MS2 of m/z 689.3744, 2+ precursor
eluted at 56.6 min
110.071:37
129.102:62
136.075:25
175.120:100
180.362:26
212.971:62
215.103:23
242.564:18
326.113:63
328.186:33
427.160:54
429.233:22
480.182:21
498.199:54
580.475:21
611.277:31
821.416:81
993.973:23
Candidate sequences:
1. VDLTKPLIATC[+47.9847]R - 0.90
Modified residues: trioxidation on C11
Molecular formula: C58H104N16O20S
Theoretical neutral mass: 1376.7334 Da
Error: +0.6 ppm
Cleavages seen: 9 of 11
Taxon: Bos taurus
Observed mass: 1376.734 Da
Stretches of unproven order: V1-D2, P6-L7
Interpreted peaks: {"175.120": "y1", "326.113": "y2", "427.160": "y3", "498.199": "y4", "611.277": "y5", "821.416": "y7", "215.103": "b2", "328.186": "b3", "429.233": "b4", "480.182": "y4-18"}

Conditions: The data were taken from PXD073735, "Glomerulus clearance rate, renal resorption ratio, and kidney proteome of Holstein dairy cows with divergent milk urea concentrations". Sample species: Bos taurus. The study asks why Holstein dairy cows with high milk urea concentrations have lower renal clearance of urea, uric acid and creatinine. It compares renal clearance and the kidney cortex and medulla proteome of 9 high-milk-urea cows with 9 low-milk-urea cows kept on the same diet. Recorded for this sample: strain: German Holstein; material: kidney cortex and medulla; medium: total mixed ration, 15% crude protein. The digesting enzyme was trypsin. Run on Q Exactive HF.